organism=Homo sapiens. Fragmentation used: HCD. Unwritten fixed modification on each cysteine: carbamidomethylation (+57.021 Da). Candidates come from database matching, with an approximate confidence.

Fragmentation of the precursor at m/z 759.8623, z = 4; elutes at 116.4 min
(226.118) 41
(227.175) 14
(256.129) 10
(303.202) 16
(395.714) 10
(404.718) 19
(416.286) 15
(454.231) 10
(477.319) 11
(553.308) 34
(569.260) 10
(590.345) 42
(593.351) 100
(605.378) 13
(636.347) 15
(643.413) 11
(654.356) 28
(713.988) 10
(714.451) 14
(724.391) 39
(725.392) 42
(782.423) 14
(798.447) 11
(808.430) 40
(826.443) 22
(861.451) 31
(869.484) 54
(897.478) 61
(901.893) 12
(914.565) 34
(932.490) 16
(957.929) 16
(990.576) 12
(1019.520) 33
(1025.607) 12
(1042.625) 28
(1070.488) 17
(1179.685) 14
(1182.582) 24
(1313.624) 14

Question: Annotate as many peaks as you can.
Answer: y5 593.351, y6 +M 724.391, y7 +H 861.451, y8 +A 932.490, y9 +S 1019.520, y10 +Y 1182.582, y11 +M 1313.624, y16++ 957.929, y18++ +PQ 1070.488, y18+++ 713.988, b5 553.308, b6 +T 654.356, b7 +A 725.392, b8 +T 826.443, b9 +A 897.478, b6-H2O 636.347, b8-H2O 808.430, b8-H2O++ 404.718, a8 798.447, a9 869.484, internal PQ 226.118, internal PQLD 454.231, internal PQLDD 569.260

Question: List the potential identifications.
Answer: DRAPLTATAPQLDDEEMYSAHMPAHLR (99%)

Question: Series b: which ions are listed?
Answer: b5, b6, b7, b8 and b9.